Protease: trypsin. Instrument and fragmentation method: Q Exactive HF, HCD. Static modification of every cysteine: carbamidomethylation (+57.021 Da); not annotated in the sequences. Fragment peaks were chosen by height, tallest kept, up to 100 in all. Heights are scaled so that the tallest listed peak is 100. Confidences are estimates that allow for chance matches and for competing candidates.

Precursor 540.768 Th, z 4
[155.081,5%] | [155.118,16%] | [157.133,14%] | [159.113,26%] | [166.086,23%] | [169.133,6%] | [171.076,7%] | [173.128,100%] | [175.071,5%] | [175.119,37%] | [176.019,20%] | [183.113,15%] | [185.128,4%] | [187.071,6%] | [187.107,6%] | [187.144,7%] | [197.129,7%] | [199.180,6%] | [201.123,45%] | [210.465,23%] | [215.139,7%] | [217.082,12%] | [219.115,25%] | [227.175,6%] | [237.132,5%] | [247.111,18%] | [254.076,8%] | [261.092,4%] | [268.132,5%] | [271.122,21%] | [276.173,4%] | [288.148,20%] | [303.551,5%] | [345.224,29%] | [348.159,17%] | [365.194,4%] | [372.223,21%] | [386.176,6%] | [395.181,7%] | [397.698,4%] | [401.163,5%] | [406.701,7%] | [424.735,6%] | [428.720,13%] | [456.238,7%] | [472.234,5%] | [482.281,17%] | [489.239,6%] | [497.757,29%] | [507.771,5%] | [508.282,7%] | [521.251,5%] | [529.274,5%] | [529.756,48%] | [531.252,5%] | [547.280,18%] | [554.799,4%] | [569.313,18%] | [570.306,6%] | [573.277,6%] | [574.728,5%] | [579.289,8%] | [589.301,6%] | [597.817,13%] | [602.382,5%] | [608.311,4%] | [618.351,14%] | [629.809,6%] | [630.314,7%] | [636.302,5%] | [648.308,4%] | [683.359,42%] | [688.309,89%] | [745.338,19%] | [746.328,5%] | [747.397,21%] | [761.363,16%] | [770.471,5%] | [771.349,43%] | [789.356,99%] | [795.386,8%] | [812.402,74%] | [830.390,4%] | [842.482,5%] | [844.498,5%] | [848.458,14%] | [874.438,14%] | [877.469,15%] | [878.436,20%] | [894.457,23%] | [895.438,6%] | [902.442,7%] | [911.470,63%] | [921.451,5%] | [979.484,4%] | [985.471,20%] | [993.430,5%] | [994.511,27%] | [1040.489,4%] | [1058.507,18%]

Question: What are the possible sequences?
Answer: MRPSTDTITVM[+15.9949]VENSHGLR, probability 99%

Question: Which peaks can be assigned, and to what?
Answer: 173.128 (internal TV-CO), 175.119 (y_1), 183.113 (internal TV-H2O), 187.144 (internal TI-CO), 197.129 (internal TI-H2O), 201.123 (internal TV), 215.139 (internal TI), 217.082 (internal TD), 219.115 (internal VM[+15.9949]-CO), 247.111 (internal VM[+15.9949]), 271.122 (b_2-NH3), 288.148 (b_2), 345.224 (y_3), 348.159 (internal TVM[+15.9949]), 386.176 (b_7-H2O 2+), 395.181 (b_7 2+), 397.698 (y_7-H2O 2+), 401.163 (internal PSTD), 406.701 (y_7 2+), 456.238 (y_8 2+), 472.234 (b_4), 482.281 (y_4), 497.757 (y_9-CH4SO 2+), 529.756 (y_9 2+), 569.313 (y_5), 573.277 (b_5), 579.289 (y_10 2+), 597.817 (y_11-CH4SO 2+), 629.809 (y_11 2+), 630.314 (y_11 2+ M+1), 683.359 (y_6), 688.309 (b_6), 761.363 (a_7), 771.349 (b_7-H2O), 789.356 (b_7), 812.402 (y_7), 902.442 (b_8), 911.470 (y_8), 985.471 (b_9-H2O), 994.511 (y_9-CH4SO), 1040.489 (y_9-H2O), 1058.507 (y_9)